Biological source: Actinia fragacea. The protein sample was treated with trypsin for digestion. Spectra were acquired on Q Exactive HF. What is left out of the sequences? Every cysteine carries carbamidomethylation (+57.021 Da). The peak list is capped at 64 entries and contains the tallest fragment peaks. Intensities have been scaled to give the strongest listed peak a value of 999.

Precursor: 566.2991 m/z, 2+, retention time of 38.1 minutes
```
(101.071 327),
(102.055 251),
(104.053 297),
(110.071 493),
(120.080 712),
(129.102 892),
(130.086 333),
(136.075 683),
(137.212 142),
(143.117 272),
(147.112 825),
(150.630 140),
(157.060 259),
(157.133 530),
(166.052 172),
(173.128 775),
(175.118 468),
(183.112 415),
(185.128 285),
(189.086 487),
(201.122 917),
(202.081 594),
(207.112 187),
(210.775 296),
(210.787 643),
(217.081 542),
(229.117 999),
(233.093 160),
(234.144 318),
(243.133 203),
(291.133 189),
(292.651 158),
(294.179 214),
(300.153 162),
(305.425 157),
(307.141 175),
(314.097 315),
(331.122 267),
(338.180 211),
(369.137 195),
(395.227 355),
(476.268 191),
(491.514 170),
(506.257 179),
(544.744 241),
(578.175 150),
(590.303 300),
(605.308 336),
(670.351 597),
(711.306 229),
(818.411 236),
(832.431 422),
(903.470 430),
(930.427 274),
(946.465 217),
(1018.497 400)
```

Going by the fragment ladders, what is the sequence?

The uncharged mass of the precursor at m/z 566.2991 (2+) is 1130.584 Da.

For the y series, read from the C-terminus and start from water plus a proton (19.018):
y1 147.112: +128.094 = K
y2 234.144: +87.032 = S
y4 476.268: +242.124 = tentatively E + L/I, or K + N, order unknown
y5 605.308: +129.040 = E
y7 832.431: +227.123 = tentatively A + R, or L/I + N, or Q + V, order unknown
y8 903.470: +71.039 = A
y9 1018.497: +115.027 = D
From the last y ion to the whole peptide (MH+): 113.09 = L/I

b ladder (N-terminus first), start = proton (1.007):
b2 229.117: +228.110 = tentatively D + L/I, or E + V, or M + P, order unknown
b3 300.153: +71.036 = A

From these steps alone: LDA[227.123 Da]E[242.124 Da]SK. Leu and Ile weigh the same, so both are written L.

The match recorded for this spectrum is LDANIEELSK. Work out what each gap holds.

- NI: calculated 227.127, observed 227.123
- EL: calculated 242.127, observed 242.124
Total: 1130.582 Da calculated, 1130.584 Da from the precursor.

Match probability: 99%
Annotation: 229.12: b2, 201.12: a2, 129.10: y1-H2O, 147.11: y1, 903.47: y8, 832.43: y7, 1018.50: y9, 605.31: y5, 130.09: y1-NH3, 234.14: y2, 102.06: imm(E), 476.27: y4, 300.15: b3